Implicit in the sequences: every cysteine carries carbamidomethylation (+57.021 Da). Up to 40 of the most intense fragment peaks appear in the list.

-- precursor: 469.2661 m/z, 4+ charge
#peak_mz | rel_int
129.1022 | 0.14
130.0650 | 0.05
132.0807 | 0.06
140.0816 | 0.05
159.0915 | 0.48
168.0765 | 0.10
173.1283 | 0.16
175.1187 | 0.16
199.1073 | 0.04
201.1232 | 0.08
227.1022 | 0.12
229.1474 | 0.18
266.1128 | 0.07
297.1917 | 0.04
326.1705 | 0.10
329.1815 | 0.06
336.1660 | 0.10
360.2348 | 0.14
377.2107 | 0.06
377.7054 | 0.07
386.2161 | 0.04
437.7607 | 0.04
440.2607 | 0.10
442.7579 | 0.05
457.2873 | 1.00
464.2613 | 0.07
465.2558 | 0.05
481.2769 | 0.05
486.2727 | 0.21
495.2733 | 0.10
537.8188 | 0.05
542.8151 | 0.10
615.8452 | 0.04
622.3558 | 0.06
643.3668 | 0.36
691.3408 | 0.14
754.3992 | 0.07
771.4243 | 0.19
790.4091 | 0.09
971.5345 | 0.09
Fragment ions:
y1 +R 175.1187
y3 +GK 360.2348
y4 +P 457.2873
y4^2 229.1474
y5 +W 643.3668
y6 +Q 771.4243
y6^2 386.2161
y7^2 +I 442.7579
y8 +S 971.5345
y8^2 486.2727
y9^2 +L 542.8151
b3 +(-17.03)-QGP 266.1128
b7 691.3408
b8 +V 790.4091
y4-NH3 440.2607
y6-NH3 754.3992
y6-NH3^2 377.7054
LS-CO internal 173.1283
PE-CO internal 199.1073
LS internal 201.1232
PE internal 227.1022
PAK internal 297.1917
PEV internal 326.1705
SIQ internal 329.1815
PAKPEV internal 622.3558
immonium W 159.0915
Best match: (-17.03)-QGPAKPEVLSIQWPGKR
Reliability: 90%
Lower-ranked matches: nothing close
PTMs: cyclisation to pyroglutamate on the N-terminus
Formula: C86H136N24O23
Calculated monoisotopic mass: 1873.0210 Da
Precursor mass error: +7.6 ppm
Matched intensity: 81%
Backbone bonds with an ion: 10 of 16
Taxon: Homo sapiens

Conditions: Species of origin: Homo sapiens. Proteins were subjected to digestion with trypsin. Acquired with HCD fragmentation.